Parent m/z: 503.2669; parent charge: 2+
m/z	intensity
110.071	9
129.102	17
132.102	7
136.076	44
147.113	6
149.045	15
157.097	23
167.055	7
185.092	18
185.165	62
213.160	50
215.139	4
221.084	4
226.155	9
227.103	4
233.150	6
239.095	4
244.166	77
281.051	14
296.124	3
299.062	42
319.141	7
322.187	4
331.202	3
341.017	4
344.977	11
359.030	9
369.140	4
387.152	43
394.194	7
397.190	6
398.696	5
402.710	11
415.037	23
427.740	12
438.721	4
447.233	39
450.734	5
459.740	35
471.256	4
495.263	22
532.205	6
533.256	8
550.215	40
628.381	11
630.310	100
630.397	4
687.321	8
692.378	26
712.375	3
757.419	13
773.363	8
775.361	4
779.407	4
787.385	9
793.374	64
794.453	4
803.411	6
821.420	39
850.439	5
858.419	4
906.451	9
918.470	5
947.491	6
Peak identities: 147.113 (y1 +K); 244.166 (y2 +P); 533.256 (y5 +SSD); 630.310 (y6 +P); 793.374 (y7 +Y); 397.190 (y7++); 906.451 (y8 +L); 213.160 (b2 +VL); 129.102 (y1-H2O); 226.155 (y2-H2O); 775.361 (y7-H2O); 185.165 (a2); 157.097 (internal-PS-CO); 185.092 (internal-PS); 387.152 (internal-PSSD); 136.076 (imm(Y))
First choice: VLYPSSDPK - 99%
Matched intensity: 51%; Cleavages seen: 6 of 8; Protein match: Synaptopodin (SYNPO, Q8N3V7); Protein positions: 586-594; Protein's organism: Homo sapiens; Precursor neutral mass: 1004.519 Da

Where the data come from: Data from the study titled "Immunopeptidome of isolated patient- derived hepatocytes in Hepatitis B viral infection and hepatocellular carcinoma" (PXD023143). Sample from Homo sapiens. The sample: extract: HLA-I bound peptides (immunoprecipitation). Data were acquired on peptides that had not been treated with a protease. Spectra were recorded on Orbitrap Fusion Lumos using HCD fragmentation.